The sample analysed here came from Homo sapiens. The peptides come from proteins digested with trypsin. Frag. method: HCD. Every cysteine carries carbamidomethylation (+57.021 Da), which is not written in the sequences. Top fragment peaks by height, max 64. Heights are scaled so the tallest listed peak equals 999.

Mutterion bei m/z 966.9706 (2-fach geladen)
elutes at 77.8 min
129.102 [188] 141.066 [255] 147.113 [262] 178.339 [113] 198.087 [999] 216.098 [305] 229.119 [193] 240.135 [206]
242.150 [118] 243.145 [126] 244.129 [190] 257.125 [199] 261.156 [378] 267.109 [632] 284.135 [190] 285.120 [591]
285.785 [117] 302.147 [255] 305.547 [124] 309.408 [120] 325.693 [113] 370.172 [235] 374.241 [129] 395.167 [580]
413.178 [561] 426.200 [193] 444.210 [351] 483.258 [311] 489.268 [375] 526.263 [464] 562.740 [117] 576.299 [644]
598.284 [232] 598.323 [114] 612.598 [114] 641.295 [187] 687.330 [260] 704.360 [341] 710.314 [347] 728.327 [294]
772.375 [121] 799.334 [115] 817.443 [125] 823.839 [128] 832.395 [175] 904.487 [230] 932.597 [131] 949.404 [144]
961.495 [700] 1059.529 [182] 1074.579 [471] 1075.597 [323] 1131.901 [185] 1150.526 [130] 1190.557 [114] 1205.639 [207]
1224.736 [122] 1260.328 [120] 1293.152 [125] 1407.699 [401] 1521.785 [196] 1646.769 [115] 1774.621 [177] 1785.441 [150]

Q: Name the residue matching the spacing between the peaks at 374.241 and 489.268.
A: The difference is 115.027, which corresponds to aspartate (D), residue mass 115.027.

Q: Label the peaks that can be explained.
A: y1 +K 147.113 | y2 +N 261.156 | y3 +L 374.241 | y4 +D 489.268 | y5 +S 576.299 | y6 +Q 704.360 | y7 +L 817.443 | y8 +S 904.487 | y9 +G 961.495 | y10 +L 1074.579 | y11 +M 1205.639 | y13 +DS 1407.699 | b1 +[Carbamyl]-P 141.066 | b2 +G 198.087 | b3 +S 285.120 | b4 +Q 413.178 | b5 +L 526.263 | b6 +D 641.295 | b7 +S 728.327 | y1-H2O 129.102 | y2-H2O 243.145 | y2-NH3 244.129 | y6-NH3 687.330 | b3-H2O 267.109 | b4-H2O 395.167 | b7-H2O 710.314 | a3 257.125 | internal-SQ 216.098 | internal-LD 229.119 | internal-QL 242.150 | internal-SQLD 444.210

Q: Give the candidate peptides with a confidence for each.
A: [Carbamyl]-PGSQLDSMLGSLQSDLNK
Est. probability: 99%
Could also be: -

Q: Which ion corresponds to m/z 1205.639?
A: The peak at m/z 1205.639 belongs to y11, i.e. the last 11 residues (MLGSLQSDLNK), charge 1+.

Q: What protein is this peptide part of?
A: Paxillin (PXN, P49023), residues 330 to 347.